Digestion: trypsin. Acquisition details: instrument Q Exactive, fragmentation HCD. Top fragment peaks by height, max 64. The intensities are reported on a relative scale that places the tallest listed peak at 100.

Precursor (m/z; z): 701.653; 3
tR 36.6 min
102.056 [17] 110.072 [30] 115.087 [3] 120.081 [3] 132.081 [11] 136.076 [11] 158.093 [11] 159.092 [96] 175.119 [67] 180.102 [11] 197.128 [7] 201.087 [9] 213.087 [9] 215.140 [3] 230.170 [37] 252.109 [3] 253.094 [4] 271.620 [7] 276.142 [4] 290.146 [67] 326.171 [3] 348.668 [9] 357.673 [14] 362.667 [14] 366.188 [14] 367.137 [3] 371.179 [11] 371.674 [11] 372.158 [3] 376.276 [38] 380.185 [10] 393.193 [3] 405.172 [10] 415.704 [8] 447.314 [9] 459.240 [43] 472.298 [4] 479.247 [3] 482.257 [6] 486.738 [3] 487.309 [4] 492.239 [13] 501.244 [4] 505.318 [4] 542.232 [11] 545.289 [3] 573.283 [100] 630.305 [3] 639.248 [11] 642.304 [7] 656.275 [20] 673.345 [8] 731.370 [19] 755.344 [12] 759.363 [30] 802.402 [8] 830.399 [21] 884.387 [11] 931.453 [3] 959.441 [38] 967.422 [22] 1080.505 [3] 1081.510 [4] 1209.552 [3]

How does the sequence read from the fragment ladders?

The precursor appears at m/z 701.653 with charge 3+; its neutral mass is 2101.937 Da.

y ladder, read from the C-terminal end, beginning with water plus a proton (19.018):
y1 175.119: +156.101 = R
y2 290.146: +115.027 = D
y3 405.172: +115.026 = D
y4 542.232: +137.060 = H
y5 656.275: +114.043 = N
y6 755.344: +99.069 = V
y7 884.387: +129.043 = E
How far from the last y ion to MH+? 1218.56 = a gap, left open

b ions: N-terminus first, starting mass one proton (1.007):
b 459.240: +458.233 = maybe D + N, after taking off the terminal +229.16; order not shown
b 573.283: +114.043 = N
b 759.363: +186.080 = W
b 830.399: +71.036 = A
b 959.441: +129.042 = E

Between the cleavages of b 959.441 and y 884.387, by the precursor mass: 260.12 = maybe L/I + M(+15.99), or P + Y; order not shown

What the steps support is [gap 458.233]NWAE[gap 260.12]EVNHDDR; they leave the rest open.

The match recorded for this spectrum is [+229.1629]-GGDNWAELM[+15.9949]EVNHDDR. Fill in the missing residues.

- [+229.1629]-GGD: calculated 458.233, observed 458.233
- LM[+15.9949]: calculated 260.119, observed 260.12
Calculated mass 2101.933 Da; observed 2101.937 Da.

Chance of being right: 99%
Matched peaks:
102.06 → imm E
110.07 → imm H
158.09 → y1-17
159.09 → imm W
175.12 → y1
201.09 → internal AE
230.17 → tag ion
252.11 → internal NH
253.09 → internal HD
271.62 → y4^2+
290.15 → y2
367.14 → internal NHD
405.17 → y3
459.24 → b3
542.23 → y4
545.29 → a4
573.28 → b4
639.25 → y5-17
656.28 → y5
731.37 → a5
755.34 → y6
759.36 → b5
802.40 → a6
830.40 → b6
884.39 → y7
931.45 → a7
959.44 → b7
967.42 → y8-64
1080.51 → y9-64
1081.51 → y9-64 isotope
1209.55 → y10-64